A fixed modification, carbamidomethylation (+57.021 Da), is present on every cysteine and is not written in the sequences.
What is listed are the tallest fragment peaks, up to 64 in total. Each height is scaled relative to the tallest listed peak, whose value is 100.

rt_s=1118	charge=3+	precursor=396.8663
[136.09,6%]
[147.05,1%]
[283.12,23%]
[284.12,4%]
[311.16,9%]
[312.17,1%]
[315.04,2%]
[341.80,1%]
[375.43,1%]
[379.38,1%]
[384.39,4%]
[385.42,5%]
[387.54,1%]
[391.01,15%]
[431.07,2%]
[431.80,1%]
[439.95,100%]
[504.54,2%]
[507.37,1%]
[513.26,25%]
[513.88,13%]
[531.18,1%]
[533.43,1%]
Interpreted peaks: 439.95 (y7^2) | 311.16 (b2) | 283.12 (a2) | 391.01 (p-H2O^3)
Top hit: YFSRQLSCK 95%
Chemical formula: C52H81N15O15S | Precursor error: +1.1 ppm | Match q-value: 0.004

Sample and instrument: Conditions of this sample: run type: standard; material: synthetic tryptic peptide pool. Note that the data were acquired on Orbitrap Fusion ETD with CID fragmentation. Low-resolution MS/MS; allow 0.5 m/z on fragment masses. Material: synthetic peptides.